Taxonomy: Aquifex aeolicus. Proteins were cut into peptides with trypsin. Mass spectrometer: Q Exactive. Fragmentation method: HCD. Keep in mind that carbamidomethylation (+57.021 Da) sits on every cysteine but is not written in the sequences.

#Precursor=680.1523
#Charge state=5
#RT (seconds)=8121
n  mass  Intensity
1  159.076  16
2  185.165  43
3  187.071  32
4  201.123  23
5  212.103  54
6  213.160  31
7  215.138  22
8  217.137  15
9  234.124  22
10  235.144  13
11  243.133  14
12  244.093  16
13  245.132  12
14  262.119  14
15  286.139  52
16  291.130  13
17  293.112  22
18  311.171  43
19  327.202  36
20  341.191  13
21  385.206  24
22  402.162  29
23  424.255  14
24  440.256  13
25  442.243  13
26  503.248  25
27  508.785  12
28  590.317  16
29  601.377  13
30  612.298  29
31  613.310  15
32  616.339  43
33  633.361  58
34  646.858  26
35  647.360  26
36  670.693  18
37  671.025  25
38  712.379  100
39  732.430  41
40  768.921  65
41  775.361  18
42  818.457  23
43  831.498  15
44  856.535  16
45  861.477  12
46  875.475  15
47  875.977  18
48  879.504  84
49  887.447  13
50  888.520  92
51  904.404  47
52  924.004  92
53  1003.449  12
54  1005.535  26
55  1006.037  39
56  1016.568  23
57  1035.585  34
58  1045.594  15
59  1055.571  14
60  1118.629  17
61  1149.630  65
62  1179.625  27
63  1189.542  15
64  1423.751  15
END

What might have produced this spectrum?
  ASDQPIYEVGEVVYPNVIMIYHPQVITHGK (0.99)

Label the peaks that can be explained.
m/z 712.379: y12 2+
m/z 924.004: y16 2+
m/z 879.504: y8
m/z 768.921: y13 2+
m/z 212.103: internal PN
m/z 286.139: internal EVG
m/z 904.404: b8
m/z 311.171: internal PNV
m/z 185.165: internal VI-CO
m/z 616.339: y16 3+
m/z 1006.037: y17 2+ 13C
m/z 327.202: internal NVI
m/z 187.071: internal GE
m/z 213.160: internal VI
m/z 402.162: b4
m/z 612.298: b6
m/z 1179.625: y10
m/z 1005.535: y17 2+
m/z 647.360: y11 2+ 13C
m/z 646.858: y11 2+
m/z 671.025: y17 3+ 13C
m/z 503.248: internal PIYE
m/z 385.206: internal VGEV
m/z 818.457: y14 2+
m/z 1016.568: y9
m/z 215.138: internal IT
m/z 293.112: internal YE
m/z 775.361: b7
m/z 670.693: y17 3+
m/z 875.977: y15 2+ 13C
m/z 590.317: y10 2+
m/z 244.093: internal DQ
m/z 159.076: b2
m/z 1423.751: y12
m/z 1189.542: b11
m/z 875.475: y15 2+
m/z 217.137: internal IM-CO
m/z 424.255: internal PNVI
m/z 440.256: y8 2+
m/z 442.243: y4
m/z 341.191: y3
m/z 245.132: internal IM
m/z 508.785: y9 2+

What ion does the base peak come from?
Peak at m/z 712.379, assigned y12 2+: the last 12 residues (MIYHPQVITHGK), charge 2+.

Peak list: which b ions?
b2, b4, b6, b7, b8 and b11.

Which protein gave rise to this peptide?
Ferredoxin oxidoreductase gamma subunit (forG2, O67231), residues 55 to 84.

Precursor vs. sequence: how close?
Calculation gives m/z 680.1518, hence an error of +0.8 ppm.